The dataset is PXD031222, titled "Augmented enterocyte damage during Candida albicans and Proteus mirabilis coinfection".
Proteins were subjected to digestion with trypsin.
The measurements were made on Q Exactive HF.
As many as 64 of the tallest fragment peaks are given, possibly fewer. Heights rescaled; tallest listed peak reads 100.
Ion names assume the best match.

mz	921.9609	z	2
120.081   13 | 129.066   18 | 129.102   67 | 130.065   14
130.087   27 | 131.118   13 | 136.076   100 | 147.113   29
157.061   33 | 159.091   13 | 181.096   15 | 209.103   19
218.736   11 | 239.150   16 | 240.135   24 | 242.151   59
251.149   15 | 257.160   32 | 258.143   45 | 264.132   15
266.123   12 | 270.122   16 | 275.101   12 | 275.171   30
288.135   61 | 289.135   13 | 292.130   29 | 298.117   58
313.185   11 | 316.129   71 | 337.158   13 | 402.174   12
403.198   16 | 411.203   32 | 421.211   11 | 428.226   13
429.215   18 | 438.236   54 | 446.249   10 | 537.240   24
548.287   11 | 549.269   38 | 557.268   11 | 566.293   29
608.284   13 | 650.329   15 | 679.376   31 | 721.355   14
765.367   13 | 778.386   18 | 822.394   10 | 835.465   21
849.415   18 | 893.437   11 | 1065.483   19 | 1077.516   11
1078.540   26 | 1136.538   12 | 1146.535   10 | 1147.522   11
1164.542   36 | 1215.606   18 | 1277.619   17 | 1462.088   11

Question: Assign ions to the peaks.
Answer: 147.113 [y1] | 275.171 [y2] | 438.236 [y3] | 566.293 [y4] | 679.376 [y5] | 835.465 [y7] | 1078.540 [y10] | 1215.606 [y11] | 316.129 [b2] | 429.215 [b3] | 557.268 [b4] | 765.367 [b6] | 822.394 [b7] | 893.437 [b8] | 1065.483 [b10] | 1164.542 [b11] | 1277.619 [b12] | 129.102 [y1-H2O] | 130.087 [y1-NH3] | 257.160 [y2-H2O] | 258.143 [y2-NH3] | 421.211 [y3-NH3] | 549.269 [y4-NH3] | 298.117 [b2-H2O] | 411.203 [b3-H2O] | 1146.535 [b11-H2O] | 1147.522 [b11-NH3] | 288.135 [a2] | 129.066 [internal-GA] | 209.103 [internal-AH] | 242.151 [internal-LQ] | 264.132 [internal-QY-CO] | 266.123 [internal-AHG] | 292.130 [internal-QY] | 313.185 [internal-LQA] | 428.226 [internal-WLQ] | 136.076 [Y immonium] | 159.091 [W immonium]

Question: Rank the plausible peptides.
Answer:
1. EWLQAHGAN(+0.98)GVIQYQK [98%]

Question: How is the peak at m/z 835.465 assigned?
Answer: m/z: 835.465 | Ion: y7 | Description: the last 7 residues (GVIQYQK), charge 1+

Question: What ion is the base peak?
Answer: m/z 136.076 = Y immonium; the immonium ion of tyrosine.

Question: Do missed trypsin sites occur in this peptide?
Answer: No missed cleavages.

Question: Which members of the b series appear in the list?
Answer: b2, b3, b4, b6, b7, b8, b10, b11 and b12.